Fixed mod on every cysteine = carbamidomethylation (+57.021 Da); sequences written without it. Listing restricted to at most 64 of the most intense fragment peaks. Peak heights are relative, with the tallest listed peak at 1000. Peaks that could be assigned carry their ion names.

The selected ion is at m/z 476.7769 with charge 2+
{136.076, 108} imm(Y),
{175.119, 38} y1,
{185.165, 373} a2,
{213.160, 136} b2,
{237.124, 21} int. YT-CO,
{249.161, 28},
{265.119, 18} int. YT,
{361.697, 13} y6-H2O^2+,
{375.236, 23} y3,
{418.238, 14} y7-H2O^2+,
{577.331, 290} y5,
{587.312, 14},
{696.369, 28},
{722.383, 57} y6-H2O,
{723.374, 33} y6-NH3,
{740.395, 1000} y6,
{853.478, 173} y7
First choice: VLYTTTVR [firm, 99%]
Monoisotopic mass: 951.5389 Da; Share of listed intensity explained: 97%; Backbone bonds with an ion: 5 of 7; Protein match: Retinal-specific ATP-binding cassette transporter-like isoform X1 (LOC113505221, A0A7E5WS46); Organism: Trichoplusia ni

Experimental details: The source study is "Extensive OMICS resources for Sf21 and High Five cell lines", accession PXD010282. The study's record names Spodoptera frugiperda and Trichoplusia ni. Conditions of this sample: strain: High Five; material: cells; extract: tryptic peptides, high pH reversed-phase prefractionated; method: MaxQuant Andromeda peak list, HCD FTMS. Digest: trypsin. Peaks come from MaxQuant's processed lists, in which most multiply charged fragments are given as 1+.